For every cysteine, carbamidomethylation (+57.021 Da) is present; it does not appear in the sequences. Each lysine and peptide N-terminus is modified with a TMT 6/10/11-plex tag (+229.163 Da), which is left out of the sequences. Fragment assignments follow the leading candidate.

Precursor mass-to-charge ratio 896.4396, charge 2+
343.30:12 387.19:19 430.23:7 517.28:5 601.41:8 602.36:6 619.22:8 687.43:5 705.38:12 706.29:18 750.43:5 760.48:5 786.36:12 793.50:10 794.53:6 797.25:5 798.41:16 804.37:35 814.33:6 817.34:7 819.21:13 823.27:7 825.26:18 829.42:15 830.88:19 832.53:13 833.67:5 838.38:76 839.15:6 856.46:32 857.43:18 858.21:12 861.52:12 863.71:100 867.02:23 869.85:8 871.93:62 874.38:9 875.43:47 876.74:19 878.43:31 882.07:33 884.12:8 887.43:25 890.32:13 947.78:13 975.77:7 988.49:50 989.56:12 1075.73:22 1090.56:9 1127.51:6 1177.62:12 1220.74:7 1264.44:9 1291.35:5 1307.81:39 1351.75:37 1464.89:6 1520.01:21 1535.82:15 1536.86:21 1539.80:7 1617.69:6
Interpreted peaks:
- y3, 387.19
- y8, 988.49
- b1, 343.30
- b2, 430.23
- b3, 517.28
- b5, 705.38
- b7, 875.43
- b9, 1075.73
- b13, 1617.69
- y5-98, 619.22
- y6-98, 706.29
- y7-98, 819.21
- y8-98, 890.32
- y10-98, 1090.56
- y11-98, 1177.62
- y12-98, 1264.44
- y13-98, 1351.75
- b5-18, 687.43
- b10-18, 1220.74
- b11-98, 1307.81
- b6-18 or y6-18, 786.36
- y6 or b6, 804.37
- p-18^2, 887.43
Candidates:
1. LSSSTVAISYS[+79.9663]PDR (firm)
Modified residues: phosphorylation on S11 | Chemical formula: C71[13C]4H124N18[15N]O29P | Precursor mass error: -0.4 ppm | Bond coverage: 9 of 13 | Observed mass: 1790.865 Da | Order not fixed by the main ion series: S4-T5, I8-S9, Y10-S11, P12-D13

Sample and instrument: Organism: Homo sapiens. Sample conditions: strain: HEK293T; material: cells; extract: phosphopeptide enrichment (Fe-NTA); fraction: 5. Proteins were cut into peptides with trypsin. Measured on Orbitrap Fusion Lumos (CID). Expect fragment mass errors of up to 0.5 m/z.